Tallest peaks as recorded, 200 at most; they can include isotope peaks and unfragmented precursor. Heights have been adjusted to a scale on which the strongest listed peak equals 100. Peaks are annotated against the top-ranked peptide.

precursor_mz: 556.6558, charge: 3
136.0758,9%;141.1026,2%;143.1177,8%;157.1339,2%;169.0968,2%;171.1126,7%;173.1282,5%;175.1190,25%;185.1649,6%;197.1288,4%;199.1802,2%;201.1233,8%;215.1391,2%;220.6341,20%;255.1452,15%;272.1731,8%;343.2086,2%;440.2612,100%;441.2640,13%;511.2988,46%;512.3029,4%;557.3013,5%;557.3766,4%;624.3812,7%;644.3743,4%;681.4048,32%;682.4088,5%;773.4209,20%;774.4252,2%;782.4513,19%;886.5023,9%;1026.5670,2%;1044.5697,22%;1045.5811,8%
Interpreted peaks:
mz,ion
175.1190,y1
272.1731,y2
343.2086,y3
440.2612,y4
220.6341,y4++
511.2988,y5
624.3812,y6
681.4048,y7
782.4513,y8
644.3743,b6
773.4209,b7
886.5023,b8
1044.5697,b10
255.1452,y2-NH3
1026.5670,b10-H2O
141.1026,int. AP-CO
143.1177,int. LG-CO
169.0968,int. AP
171.1126,int. LG
197.1288,int. LT-H2O
215.1391,int. LT
441.2640,y4 isotope
512.3029,y5 isotope
682.4088,y7 isotope
774.4252,b7 isotope
1045.5811,b10 isotope
Shortlist:
1. KPLGTFELTGIAPAPR (0.99)
Modifications: none
Molecular formula: C77H126N20O21
Calculated mass: 1666.9406 Da
Intensity explained: 90%
Cleavages seen: 10 of 15
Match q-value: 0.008
Termini: one end was not made by the enzyme

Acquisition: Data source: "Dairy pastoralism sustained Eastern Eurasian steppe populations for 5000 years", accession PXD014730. Ancient dental calculus from individuals at archaeological sites in the Eastern Eurasian steppe was analysed by shotgun proteomics to detect dietary milk proteins. The aim was to date the onset of ruminant and horse dairying across about 5000 years. Sample details: organism: Homo sapiens (ancient); material: dental calculus; extract: demineralized, SP3 protein extraction. enzyme=trypsin. Instrument: Q Exactive.